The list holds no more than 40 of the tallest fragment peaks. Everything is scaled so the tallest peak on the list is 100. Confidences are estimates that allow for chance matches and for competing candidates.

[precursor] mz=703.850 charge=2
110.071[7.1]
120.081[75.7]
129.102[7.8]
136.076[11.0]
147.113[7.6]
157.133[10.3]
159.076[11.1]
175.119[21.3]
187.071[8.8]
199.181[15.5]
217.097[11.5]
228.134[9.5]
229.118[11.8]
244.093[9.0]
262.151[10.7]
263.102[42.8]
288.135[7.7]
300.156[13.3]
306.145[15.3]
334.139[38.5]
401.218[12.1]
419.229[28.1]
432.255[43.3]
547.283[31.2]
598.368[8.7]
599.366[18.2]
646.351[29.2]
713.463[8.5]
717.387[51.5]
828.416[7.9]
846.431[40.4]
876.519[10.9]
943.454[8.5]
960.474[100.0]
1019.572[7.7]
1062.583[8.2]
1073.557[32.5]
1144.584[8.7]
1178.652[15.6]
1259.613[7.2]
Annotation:
- 120.081: immonium F
- 159.076: internal-N[+0.9840]A-CO
- 175.119: y1
- 187.071: internal-N[+0.9840]A
- 228.134: internal-IN
- 244.093: internal-NE
- 262.151: y2
- 263.102: b2
- 300.156: internal-N[+0.9840]AI
- 306.145: a3
- 334.139: b3
- 432.255: y4
- 547.283: y5
- 646.351: y6
- 717.387: y7
- 828.416: y8-H2O
- 846.431: y8
- 943.454: y9-NH3
- 960.474: y9
- 1073.557: y10
- 1144.584: y11
- 1259.613: y12
Rank 1: FN[+0.9840]AINEAVDAVSR (0.99)
Mods: deamidation on N2; Molecular formula: C60H95N17O22; Calculated mass: 1405.6838 Da; Share of listed intensity explained: 75%; Measured neutral mass: 1405.685 Da

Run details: Cleavage enzyme: trypsin. Measured on Q Exactive (HCD).